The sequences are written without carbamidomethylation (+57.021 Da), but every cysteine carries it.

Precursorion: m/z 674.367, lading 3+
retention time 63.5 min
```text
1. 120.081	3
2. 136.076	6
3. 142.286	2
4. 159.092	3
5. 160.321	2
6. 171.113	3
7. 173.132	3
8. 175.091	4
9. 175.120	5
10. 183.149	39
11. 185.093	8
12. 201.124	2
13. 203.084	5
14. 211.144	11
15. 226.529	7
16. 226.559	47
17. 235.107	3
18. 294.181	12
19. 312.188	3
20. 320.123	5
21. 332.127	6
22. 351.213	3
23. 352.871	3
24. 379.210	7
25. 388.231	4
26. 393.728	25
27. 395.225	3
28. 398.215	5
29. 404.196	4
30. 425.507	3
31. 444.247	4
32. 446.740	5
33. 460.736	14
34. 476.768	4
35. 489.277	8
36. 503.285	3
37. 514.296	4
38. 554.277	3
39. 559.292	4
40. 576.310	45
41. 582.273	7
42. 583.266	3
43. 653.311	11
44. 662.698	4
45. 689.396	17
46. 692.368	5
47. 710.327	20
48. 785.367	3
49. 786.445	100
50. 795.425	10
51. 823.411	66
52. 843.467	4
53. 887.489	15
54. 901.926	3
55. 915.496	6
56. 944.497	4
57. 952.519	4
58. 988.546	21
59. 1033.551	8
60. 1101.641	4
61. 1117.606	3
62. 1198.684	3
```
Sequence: MAELHAGIPISTPISTINR - fairly confident
Formula: C88H149N25O27S; Bonds covered: 10 of 18; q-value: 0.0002; Observed mass: 2020.079 Da; Residues the ladder does not order: M1-A2, L4-H5, S11-S15, T16-N18
Assignments:
175.091	a2
175.120	y1
203.084	b2
332.127	b3
379.210	int. LHAG
460.736	b9++
503.285	y4
554.277	a5
582.273	b5
653.311	b6
710.327	b7
823.411	b8
988.546	y9
1033.551	b10
1101.641	y10
1198.684	y11

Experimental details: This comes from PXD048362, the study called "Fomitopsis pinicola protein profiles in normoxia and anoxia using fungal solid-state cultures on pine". Taxonomy: Fomitopsis pinicola. Digest: trypsin. Measured on Orbitrap Exploris 480.